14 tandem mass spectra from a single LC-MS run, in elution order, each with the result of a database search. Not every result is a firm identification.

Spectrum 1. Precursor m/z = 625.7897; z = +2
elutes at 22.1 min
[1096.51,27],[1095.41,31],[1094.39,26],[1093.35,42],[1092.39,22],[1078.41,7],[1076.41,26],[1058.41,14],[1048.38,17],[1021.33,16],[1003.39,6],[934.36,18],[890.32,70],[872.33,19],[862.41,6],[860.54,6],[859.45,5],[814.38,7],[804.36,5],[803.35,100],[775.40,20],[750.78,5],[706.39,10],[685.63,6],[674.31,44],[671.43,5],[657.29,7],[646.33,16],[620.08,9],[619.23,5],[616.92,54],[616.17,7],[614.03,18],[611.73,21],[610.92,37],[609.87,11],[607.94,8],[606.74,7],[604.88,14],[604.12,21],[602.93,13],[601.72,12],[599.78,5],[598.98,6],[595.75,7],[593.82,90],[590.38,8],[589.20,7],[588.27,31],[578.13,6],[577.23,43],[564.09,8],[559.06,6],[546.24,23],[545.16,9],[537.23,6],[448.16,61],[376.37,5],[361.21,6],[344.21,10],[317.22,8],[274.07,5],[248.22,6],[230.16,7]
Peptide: (tmt)-SC(nem)EESWR
Estimated confidence: firm
Mods: a TMT 6/10/11-plex tag on the N-terminus and N-ethylmaleimide on C2
Intensity explained: 46%
Fragment matches: 803.35 (b4), 890.32 (b5), 448.16 (y3), 616.92 (p-H2O 2+), 674.31 (b3), 577.23 (y4), 1076.41 (b6), 872.33 (b5-H2O), 934.36 (y6), 1048.38 (a6), 646.33 (a3), 1058.41 (b6-H2O), 344.21 (y2-NH3), 706.39 (y5), 545.16 (b2), 317.22 (b1), 862.41 (a5), 578.13 (y4 13C), 361.21 (y2), 804.36 (b4 13C)

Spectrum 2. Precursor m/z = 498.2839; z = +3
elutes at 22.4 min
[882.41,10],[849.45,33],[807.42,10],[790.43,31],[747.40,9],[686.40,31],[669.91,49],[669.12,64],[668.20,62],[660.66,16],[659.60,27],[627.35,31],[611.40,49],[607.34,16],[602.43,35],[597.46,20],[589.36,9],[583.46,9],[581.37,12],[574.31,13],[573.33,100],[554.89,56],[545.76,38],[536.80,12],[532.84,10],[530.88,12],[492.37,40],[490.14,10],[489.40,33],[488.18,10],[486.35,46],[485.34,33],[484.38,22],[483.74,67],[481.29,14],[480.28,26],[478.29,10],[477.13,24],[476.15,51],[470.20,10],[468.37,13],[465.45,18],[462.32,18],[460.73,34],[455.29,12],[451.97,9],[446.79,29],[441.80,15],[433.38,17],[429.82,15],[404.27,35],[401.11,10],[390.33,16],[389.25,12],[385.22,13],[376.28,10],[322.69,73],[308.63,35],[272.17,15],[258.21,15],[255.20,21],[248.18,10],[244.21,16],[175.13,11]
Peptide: (tmt)-REEYISTLPR
Estimated confidence: firm
Mods: a TMT 6/10/11-plex tag on the N-terminus
Intensity explained: 33%
Fragment matches: 573.33 (y5), 322.69 (b3 2+), 611.40 (b8 2+), 486.35 (y4), 492.37 (p-H2O 3+), 404.27 (b4 2+), 460.73 (b5 2+), 849.45 (y7), 686.40 (y6), 258.21 (b2 2+), 272.17 (y2), 385.22 (y3), 468.37 (y4-H2O), 574.31 (y5 13C), 175.13 (y1), 807.42 (b4), 490.14 (y8 2+)

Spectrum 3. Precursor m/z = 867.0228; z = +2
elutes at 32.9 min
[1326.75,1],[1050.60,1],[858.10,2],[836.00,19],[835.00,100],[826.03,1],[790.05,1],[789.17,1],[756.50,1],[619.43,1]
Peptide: (tmt)-LFEM(ox)AYK(tmt)K(tmt)
Estimated confidence: tentative
Fragment matches: 619.43 (b3)

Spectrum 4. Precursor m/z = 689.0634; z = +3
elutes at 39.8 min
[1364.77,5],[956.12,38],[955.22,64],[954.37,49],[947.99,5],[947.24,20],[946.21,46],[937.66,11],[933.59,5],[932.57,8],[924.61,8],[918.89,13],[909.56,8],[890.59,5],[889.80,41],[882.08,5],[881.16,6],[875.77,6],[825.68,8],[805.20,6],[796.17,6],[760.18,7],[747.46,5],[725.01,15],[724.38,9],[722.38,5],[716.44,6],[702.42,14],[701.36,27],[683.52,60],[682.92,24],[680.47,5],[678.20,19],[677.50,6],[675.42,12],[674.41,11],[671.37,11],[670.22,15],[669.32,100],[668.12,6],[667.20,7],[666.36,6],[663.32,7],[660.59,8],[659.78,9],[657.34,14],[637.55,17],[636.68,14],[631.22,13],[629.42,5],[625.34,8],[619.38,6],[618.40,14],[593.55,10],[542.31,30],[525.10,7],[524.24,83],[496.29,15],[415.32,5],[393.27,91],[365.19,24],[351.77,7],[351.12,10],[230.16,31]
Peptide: (tmt)-AREDFIK(tmt)EAMQIR
Estimated confidence: firm
Mods: a TMT 6/10/11-plex tag on the N-terminus and a TMT 6/10/11-plex tag on K7
Intensity explained: 24%
Fragment matches: 946.21 (b12 2+), 889.80 (b11 2+), 701.36 (b4), 682.92 (y9 2+), 365.19 (y6-H2O 2+), 702.42 (b4 13C), 618.40 (y5), 631.22 (b12 3+), 351.12 (b4 2+), 593.55 (b11 3+), 724.38 (b8 2+), 659.78 (b7 2+), 825.68 (b10 2+), 760.18 (b9 2+), 805.20 (y11 2+), 619.38 (y5 13C), 1364.77 (y9), 747.46 (y6)

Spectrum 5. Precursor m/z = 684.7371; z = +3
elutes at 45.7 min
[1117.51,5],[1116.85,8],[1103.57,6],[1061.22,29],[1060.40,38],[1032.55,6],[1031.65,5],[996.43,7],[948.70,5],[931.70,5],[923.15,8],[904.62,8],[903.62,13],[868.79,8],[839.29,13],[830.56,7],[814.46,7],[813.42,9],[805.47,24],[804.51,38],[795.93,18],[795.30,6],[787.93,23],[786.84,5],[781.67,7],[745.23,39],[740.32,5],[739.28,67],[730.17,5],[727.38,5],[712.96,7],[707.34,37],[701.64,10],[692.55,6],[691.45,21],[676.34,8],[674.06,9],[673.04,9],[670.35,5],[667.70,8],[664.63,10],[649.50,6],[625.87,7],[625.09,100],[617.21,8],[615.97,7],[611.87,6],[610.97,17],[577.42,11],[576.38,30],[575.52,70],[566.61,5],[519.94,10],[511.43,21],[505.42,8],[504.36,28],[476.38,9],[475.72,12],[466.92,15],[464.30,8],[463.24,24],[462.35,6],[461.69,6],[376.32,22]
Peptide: (tmt)-SPLQASHAQVLDLSK(tmt)
Estimated confidence: firm
Mods: a TMT 6/10/11-plex tag on the N-terminus and a TMT 6/10/11-plex tag on K15
Intensity explained: 54%
Fragment matches: 625.09 (b10 2+), 575.52 (b9 2+), 739.28 (b12 2+), 804.51 (y5), 576.38 (y3), 805.47 (y5 13C), 463.24 (y2), 376.32 (y1), 511.43 (b8 2+), 691.45 (y4), 795.93 (b13 2+), 466.92 (b7-H2O 2+ or y11 3+), 839.29 (b14 2+), 903.62 (y6), 475.72 (b7 2+), 577.42 (y3 13C), 813.42 (b6), 904.62 (y6 13C), 464.30 (y2 13C), 692.55 (y4 13C), 1031.65 (y7)

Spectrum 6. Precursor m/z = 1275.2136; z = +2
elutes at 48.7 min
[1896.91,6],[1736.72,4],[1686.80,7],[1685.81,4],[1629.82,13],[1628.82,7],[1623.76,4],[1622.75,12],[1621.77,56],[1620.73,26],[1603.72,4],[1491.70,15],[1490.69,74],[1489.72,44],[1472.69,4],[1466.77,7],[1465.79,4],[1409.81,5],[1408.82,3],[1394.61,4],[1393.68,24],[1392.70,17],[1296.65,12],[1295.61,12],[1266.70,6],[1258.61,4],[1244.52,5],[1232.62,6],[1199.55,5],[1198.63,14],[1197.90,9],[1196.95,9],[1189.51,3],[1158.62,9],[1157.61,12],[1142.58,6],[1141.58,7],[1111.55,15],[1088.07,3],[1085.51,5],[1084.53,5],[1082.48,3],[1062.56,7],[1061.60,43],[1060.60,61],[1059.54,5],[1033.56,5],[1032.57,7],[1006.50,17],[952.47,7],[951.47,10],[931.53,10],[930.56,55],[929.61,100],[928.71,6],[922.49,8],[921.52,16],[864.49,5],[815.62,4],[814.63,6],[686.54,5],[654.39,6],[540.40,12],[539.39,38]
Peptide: (tmt)-VK(tmt)QDMPPPGGYGPIDYK(tmt)
Estimated confidence: firm
Mods: a TMT 6/10/11-plex tag on the N-terminus, a TMT 6/10/11-plex tag on K2 and a TMT 6/10/11-plex tag on K17
Intensity explained: 64%
Fragment matches: 929.61 (b4), 1060.60 (b5), 930.56 (b4 13C), 1489.72 (y12), 1061.60 (b5 13C), 539.39 (y2), 1620.73 (y13), 1392.70 (y11), 1006.50 (b15 2+), 921.52 (y6), 1111.55 (y16 2+), 1198.63 (y9), 540.40 (y2 13C), 1295.61 (y10), 1296.65 (y10 13C), 1157.61 (b6), 1158.62 (b6 13C), 922.49 (y6 13C), 1032.57 (a5), 1628.82 (b11), 1141.58 (y8), 654.39 (y3), 814.63 (b3), 1142.58 (y8 13C), 1084.53 (y7), 864.49 (y5), 686.54 (b2), 1199.55 (y9 13C), 1685.81 (b12), 1603.72 (y13-NH3), 1465.79 (b10), 1472.69 (y12-NH3), 815.62 (b3 13C), 1408.82 (b9)

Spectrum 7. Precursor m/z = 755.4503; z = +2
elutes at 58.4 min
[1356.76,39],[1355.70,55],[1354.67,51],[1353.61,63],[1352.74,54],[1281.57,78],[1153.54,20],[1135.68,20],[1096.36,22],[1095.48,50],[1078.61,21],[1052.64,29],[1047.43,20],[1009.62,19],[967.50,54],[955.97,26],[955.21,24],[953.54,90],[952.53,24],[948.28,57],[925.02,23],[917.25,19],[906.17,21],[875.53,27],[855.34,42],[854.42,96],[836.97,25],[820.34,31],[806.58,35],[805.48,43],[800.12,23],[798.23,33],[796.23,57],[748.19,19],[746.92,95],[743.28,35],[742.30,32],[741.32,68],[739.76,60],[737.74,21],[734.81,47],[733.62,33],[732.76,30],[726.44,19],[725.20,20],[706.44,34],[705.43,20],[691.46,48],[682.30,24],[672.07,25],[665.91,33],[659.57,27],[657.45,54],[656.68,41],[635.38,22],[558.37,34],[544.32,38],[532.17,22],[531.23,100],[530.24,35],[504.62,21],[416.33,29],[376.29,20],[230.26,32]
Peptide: (tmt)-TQVFGLMQK(tmt)
Estimated confidence: good
Mods: a TMT 6/10/11-plex tag on the N-terminus and a TMT 6/10/11-plex tag on K9
Intensity explained: 9%
Fragment matches: 805.48 (y5), 530.24 (a3), 558.37 (b3), 875.53 (b6), 952.53 (y6), 635.38 (y3), 376.29 (y1), 705.43 (b4)

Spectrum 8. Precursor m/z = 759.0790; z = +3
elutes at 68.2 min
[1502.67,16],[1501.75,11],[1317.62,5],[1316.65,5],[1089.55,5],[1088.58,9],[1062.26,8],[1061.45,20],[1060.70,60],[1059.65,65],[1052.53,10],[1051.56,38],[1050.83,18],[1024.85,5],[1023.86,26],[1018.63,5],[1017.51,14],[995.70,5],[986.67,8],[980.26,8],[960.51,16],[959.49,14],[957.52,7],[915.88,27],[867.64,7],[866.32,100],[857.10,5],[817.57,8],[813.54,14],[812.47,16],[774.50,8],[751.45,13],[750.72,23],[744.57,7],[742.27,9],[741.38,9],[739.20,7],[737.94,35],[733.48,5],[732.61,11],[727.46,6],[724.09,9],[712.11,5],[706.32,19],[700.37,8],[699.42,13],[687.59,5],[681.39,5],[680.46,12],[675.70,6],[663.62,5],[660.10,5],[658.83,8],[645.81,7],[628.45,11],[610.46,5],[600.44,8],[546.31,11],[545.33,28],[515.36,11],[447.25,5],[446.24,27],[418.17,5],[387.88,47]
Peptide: (tmt)-SEVPGIFC(nem)AGADLK(tmt)ER
Estimated confidence: firm
Mods: a TMT 6/10/11-plex tag on the N-terminus, N-ethylmaleimide on C8 and a TMT 6/10/11-plex tag on K14
Intensity explained: 47%
Fragment matches: 866.32 (y13 2+), 387.88 (y4 2+), 545.33 (b3), 915.88 (y14 2+), 446.24 (b2), 812.47 (b6), 960.51 (y6), 1017.51 (y7), 959.49 (b7), 699.42 (b5), 751.45 (b12 2+), 1501.75 (b12), 732.61 (y10 2+), 546.31 (b3 13C), 1088.58 (y8), 742.27 (b12-H2O 2+), 986.67 (b14 2+), 980.26 (y15 2+), 774.50 (y4), 658.83 (y9 2+ or b10 2+), 817.57 (y12 2+), 700.37 (b5 13C), 1018.63 (y7 13C), 418.17 (a2), 1316.65 (y9), 447.25 (b2 13C), 1317.62 (y9 13C), 1089.55 (y8 13C), 857.10 (y13-H2O 2+)

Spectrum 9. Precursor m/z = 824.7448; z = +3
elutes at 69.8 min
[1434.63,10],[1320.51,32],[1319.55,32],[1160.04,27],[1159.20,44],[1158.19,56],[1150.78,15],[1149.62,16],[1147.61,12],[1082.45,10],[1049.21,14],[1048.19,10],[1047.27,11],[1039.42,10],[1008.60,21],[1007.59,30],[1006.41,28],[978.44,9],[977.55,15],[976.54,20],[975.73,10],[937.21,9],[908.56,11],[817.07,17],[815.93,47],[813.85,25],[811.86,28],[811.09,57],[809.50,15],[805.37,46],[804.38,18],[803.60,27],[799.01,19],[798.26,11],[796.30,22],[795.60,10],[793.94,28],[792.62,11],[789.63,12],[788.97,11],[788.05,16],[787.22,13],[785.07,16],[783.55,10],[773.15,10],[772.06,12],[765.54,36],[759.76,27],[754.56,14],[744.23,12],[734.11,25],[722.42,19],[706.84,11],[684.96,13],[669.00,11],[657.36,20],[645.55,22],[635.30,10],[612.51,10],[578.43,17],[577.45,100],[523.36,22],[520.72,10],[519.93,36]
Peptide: (tmt)-C(nem)AQYWPTDDREMVFK(tmt)
Estimated confidence: firm
Mods: a TMT 6/10/11-plex tag on the N-terminus, N-ethylmaleimide on C1 and a TMT 6/10/11-plex tag on K15
Intensity explained: 26%
Fragment matches: 577.45 (y7 2+), 519.93 (y6 2+), 1320.51 (b8 13C), 1319.55 (b8), 1006.41 (b5), 734.11 (y10 2+), 523.36 (y2), 657.36 (b3), 1049.21 (b14 2+), 908.56 (y12 2+), 1434.63 (b9), 635.30 (y8 2+), 975.73 (b13 2+)

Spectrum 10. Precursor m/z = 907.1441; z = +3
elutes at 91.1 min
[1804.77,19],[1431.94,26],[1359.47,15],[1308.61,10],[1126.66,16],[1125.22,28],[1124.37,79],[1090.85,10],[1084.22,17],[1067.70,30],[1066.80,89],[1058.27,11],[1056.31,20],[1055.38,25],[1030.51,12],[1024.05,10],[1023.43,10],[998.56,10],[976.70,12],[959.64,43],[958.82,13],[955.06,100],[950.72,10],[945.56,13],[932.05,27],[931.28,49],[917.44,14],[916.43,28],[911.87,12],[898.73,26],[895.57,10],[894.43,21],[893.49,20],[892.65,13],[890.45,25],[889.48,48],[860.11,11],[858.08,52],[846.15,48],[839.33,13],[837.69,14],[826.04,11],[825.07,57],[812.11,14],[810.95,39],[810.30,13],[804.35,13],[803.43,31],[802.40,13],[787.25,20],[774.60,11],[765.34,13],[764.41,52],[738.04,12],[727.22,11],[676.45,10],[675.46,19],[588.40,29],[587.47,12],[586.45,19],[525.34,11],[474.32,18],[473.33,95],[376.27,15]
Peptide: (tmt)-AVSVSTDPSGC(nem)NFAILQSDPK(tmt)
Estimated confidence: firm
Mods: a TMT 6/10/11-plex tag on the N-terminus, N-ethylmaleimide on C11 and a TMT 6/10/11-plex tag on K21
Intensity explained: 39%
Fragment matches: 473.33 (y2), 1066.80 (b18 2+), 1124.37 (b19 2+), 846.15 (b14 2+), 889.48 (b7), 803.43 (y5), 588.40 (y3), 916.43 (y14 2+ or y6), 890.45 (b7 13C), 893.49 (b15-H2O 2+), 675.46 (y4), 586.45 (b4), 474.32 (y2 13C), 376.27 (y1), 810.30 (b13 2+), 804.35 (y5 13C), 774.60 (b6), 1024.05 (y16 2+), 676.45 (y4 13C)

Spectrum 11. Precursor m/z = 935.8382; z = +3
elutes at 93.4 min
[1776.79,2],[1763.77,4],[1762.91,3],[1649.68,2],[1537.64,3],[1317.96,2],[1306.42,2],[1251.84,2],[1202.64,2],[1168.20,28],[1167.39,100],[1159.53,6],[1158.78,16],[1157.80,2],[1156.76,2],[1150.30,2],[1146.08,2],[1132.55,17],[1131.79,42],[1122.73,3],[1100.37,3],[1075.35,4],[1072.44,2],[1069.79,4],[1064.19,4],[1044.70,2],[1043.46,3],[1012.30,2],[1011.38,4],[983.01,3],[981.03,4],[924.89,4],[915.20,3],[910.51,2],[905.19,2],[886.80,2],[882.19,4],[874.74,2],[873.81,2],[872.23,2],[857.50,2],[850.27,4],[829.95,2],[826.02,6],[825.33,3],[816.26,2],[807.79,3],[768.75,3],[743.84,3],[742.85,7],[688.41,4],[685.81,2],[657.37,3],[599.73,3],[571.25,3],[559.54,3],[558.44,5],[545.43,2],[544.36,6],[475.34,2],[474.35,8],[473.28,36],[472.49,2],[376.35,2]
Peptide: (tmt)-QSLPNMQDTYELLGNSQLAPK(tmt)
Estimated confidence: good
Mods: a TMT 6/10/11-plex tag on the N-terminus and a TMT 6/10/11-plex tag on K21
Intensity explained: 55%
Fragment matches: 1167.39 (b19 2+), 1131.79 (b18 2+), 473.28 (y2), 474.35 (y2 13C), 544.36 (y3), 558.44 (b3), 882.19 (b13 2+), 1763.77 (b13 13C), 825.33 (b12 2+), 1043.46 (y8), 657.37 (y4), 1122.73 (b18-H2O 2+), 1762.91 (b13), 545.43 (y3 13C), 1649.68 (b12), 1156.76 (y9), 376.35 (y1)

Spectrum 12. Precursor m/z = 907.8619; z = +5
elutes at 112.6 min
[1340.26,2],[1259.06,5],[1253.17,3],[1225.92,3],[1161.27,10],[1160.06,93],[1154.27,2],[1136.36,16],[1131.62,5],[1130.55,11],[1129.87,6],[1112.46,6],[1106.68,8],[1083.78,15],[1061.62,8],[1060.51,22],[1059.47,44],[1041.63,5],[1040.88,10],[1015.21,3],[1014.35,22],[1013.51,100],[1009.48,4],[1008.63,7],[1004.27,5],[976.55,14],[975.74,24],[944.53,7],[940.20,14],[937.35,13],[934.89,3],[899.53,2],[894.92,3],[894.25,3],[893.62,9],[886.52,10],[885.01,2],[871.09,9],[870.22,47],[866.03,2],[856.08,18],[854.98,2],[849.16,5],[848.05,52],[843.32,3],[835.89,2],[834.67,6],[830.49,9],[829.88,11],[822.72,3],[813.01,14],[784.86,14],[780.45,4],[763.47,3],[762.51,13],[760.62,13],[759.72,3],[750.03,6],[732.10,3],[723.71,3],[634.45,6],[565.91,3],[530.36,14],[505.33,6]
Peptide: (tmt)-MISNPTNFNHVAHMGPGDGMQVLMDLPLSAAPTVQEEK(tmt)
Estimated confidence: good
Mods: a TMT 6/10/11-plex tag on the N-terminus and a TMT 6/10/11-plex tag on K38
Intensity explained: 35%
Fragment matches: 1013.51 (b26 3+), 1059.47 (y7), 975.74 (b25 3+), 1060.51 (y7 13C), 530.36 (y7 2+), 937.35 (b24 3+), 762.51 (y4), 1130.55 (y8), 893.62 (b23 3+), 944.53 (y6-H2O), 505.33 (y2), 634.45 (y3), 1131.62 (y8 13C), 763.47 (y4 13C), 843.32 (y5-H2O)

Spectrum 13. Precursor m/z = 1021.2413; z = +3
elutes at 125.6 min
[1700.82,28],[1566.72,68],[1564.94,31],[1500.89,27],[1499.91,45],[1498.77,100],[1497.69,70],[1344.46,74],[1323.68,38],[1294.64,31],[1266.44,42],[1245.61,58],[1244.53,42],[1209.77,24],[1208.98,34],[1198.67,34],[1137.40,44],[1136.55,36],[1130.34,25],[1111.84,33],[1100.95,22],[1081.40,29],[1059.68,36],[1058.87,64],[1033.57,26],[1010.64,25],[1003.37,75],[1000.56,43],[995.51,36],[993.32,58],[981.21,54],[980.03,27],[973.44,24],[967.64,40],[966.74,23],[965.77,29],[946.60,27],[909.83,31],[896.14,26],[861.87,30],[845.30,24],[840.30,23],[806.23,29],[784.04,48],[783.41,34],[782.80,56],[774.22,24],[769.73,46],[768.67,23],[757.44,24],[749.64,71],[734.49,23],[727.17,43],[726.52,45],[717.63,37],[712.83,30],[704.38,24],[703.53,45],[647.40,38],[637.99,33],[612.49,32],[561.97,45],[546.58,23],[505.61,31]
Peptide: (tmt)-GVPLEHFITC(nem)IPGVNIATAQNGVK(tmt)
Estimated confidence: firm
Mods: a TMT 6/10/11-plex tag on the N-terminus, N-ethylmaleimide on C10 and a TMT 6/10/11-plex tag on K24
Intensity explained: 28%
Fragment matches: 749.64 (y13 2+), 1497.69 (y13), 1058.87 (b17 2+), 726.52 (b10 2+), 561.97 (b8 2+), 1244.53 (y10), 1208.98 (b20 2+), 612.49 (b9 2+), 909.83 (b14 2+), 505.61 (b7 2+), 1564.94 (b11), 1294.64 (b22 2+), 806.23 (y14 2+), 1700.82 (b13-H2O), 946.60 (y7), 757.44 (y5-NH3), 845.30 (y6), 1100.95 (y18 2+)

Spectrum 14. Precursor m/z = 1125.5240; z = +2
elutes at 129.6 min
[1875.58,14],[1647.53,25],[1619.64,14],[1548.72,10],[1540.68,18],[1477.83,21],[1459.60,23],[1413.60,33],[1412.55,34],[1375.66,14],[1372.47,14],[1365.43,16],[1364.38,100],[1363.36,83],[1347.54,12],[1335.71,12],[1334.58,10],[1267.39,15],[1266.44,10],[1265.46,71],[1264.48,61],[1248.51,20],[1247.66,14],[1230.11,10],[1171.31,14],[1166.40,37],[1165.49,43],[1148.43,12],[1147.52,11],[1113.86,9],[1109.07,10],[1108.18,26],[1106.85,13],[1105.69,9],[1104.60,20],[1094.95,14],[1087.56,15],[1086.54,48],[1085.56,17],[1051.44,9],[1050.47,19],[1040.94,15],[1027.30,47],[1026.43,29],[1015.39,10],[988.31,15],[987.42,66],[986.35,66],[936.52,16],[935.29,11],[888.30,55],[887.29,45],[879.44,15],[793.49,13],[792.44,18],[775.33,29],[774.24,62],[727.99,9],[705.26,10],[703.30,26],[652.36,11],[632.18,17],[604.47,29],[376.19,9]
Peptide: (ac)-MDDDIAALVVDNGSGMC(nem)K(tmt)
Estimated confidence: firm
Mods: acetylation on the N-terminus, N-ethylmaleimide on C17 and a TMT 6/10/11-plex tag on K18
Intensity explained: 32%
Fragment matches: 986.35 (b9), 774.24 (b7), 1264.48 (y9), 887.29 (b8), 1165.49 (y8), 1166.40 (y8 13C), 703.30 (b6), 1459.60 (y11-NH3), 1050.47 (y7), 792.44 (y4), 632.18 (b5), 1085.56 (b10), 936.52 (y6), 879.44 (y5), 1148.43 (y8-NH3), 1147.52 (y8-H2O), 376.19 (y1), 1051.44 (y7 13C)

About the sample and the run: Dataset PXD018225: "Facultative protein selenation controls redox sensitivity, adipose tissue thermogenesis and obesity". The sample comes from Mus musculus. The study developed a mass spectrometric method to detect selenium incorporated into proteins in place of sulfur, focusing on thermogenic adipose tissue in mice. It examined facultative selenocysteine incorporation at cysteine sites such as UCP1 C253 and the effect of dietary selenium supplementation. Digestion protease: trypsin. Instrument: LTQ Orbitrap Velos, CID. Fragment tolerance: 0.5 m/z.